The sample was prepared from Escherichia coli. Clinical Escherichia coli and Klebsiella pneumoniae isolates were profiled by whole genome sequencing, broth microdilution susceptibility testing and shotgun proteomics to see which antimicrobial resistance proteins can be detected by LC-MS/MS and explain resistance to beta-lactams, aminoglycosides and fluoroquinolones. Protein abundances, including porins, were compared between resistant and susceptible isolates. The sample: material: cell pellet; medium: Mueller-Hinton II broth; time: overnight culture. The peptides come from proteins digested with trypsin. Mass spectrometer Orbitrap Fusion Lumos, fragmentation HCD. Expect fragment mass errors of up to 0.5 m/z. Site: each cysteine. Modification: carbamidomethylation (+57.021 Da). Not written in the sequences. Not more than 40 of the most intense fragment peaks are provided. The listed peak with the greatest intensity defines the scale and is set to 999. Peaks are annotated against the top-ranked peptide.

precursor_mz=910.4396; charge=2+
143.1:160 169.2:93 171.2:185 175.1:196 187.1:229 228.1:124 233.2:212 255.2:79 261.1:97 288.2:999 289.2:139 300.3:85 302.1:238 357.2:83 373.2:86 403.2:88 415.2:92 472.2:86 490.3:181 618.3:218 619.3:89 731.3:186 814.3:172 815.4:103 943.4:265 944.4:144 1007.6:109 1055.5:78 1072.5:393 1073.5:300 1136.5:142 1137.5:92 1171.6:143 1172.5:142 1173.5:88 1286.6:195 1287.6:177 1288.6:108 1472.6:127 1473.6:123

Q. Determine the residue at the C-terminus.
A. Arginine (R)

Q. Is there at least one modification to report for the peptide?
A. Yes, namely oxidation on M10.

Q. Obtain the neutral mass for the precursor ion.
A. 1818.865 Da; that is (m/z − 1.00728) times 2.

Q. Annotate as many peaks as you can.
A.
| m/z | ion |
|---|---|
| 175.1 | y1 |
| 288.2 | y2 |
| 403.2 | y3 |
| 490.3 | y4 |
| 618.3 | y5 |
| 1007.6 | y8 |
| 1136.5 | y9 |
| 171.2 | b2 |
| 472.2 | y4-H2O |
| 143.1 | a2 |
| 731.3 | y6 or y12-H2O²⁺ |
| 619.3 | y5 M+1 |
| 1137.5 | y9 M+1 |

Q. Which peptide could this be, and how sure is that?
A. {"LGIGEDVEEM(+15.99)LQSDLR": 0.99}

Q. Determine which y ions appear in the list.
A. y1, y2, y3, y4, y5, y8 and y9.

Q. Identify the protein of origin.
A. Bacterioferritin (Z4695, A0A9Q6Z9Z5), residues 77 to 92.

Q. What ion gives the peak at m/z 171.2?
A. m/z 171.2 represents b2, namely the first 2 residues (LG), charge 1+.

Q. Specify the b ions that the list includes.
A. b2.